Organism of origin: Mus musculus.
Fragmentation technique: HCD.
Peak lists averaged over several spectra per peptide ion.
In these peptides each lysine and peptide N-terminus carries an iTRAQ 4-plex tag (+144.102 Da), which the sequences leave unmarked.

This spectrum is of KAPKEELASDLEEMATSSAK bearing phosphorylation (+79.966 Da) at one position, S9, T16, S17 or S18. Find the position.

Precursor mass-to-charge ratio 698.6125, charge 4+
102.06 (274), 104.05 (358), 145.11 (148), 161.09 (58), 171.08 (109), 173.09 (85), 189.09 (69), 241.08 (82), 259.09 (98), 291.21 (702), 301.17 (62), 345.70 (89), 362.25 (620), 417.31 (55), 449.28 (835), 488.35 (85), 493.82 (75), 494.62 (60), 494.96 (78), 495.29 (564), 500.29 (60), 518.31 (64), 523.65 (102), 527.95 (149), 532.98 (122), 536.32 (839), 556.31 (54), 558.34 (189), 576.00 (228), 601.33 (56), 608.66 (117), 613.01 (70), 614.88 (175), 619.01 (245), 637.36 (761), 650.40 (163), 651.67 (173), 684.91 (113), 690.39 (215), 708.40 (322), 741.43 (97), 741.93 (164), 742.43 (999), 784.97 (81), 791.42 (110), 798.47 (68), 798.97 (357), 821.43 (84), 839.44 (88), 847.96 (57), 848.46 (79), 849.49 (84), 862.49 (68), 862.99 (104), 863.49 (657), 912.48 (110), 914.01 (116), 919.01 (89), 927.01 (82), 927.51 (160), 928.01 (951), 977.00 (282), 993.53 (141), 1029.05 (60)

The modification must be on S9, not on T16, to fit y5+ at 637.36, y6+ at 708.40 and b13++ at 977.00. A modification at S9 accounts for y4+ at 536.32, y5+ at 637.36 and y6+ at 708.40, whereas one at S17 does not. It is S9, and not S18, that fits y3+ at 449.28, y4+ at 536.32 and y5+ at 637.36. The site is S9: KAPKEELAS[+79.9663]DLEEMATSSAK.

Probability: 99%
Fragment assignments:
291.21,y1+
362.25,y2+
449.28,y3+
536.32,y4+
637.36,y5+
708.40,y6+
839.44,y7+
417.31,b1+
488.35,b2+
493.82,b5++
558.34,b6++
614.88,b7++
650.40,b8++
791.42,b10++
527.95,b10+++
847.96,b11++
912.48,b12++
608.66,b12+++
977.00,b13++
651.67,b13+++
518.31,y4-H2O+
690.39,y6-H2O+
345.70,y6-H2O++
821.43,y7-H2O+
684.91,b9-H3PO4++
742.43,b10-H3PO4++
798.97,b11-H3PO4++
863.49,b12-H3PO4++
928.01,b13-H3PO4++
993.53,b14-H3PO4++
1029.05,b15-H3PO4++
161.09,internal-TS-CO
171.08,internal-TS-H2O
173.09,internal-AT
189.09,internal-TS
241.08,internal-EE-H2O
259.09,internal-EE
741.43,internal-PKEEL
102.06,Imm-E
104.05,Imm-M
145.11,intact tag
848.46,b11++ M+1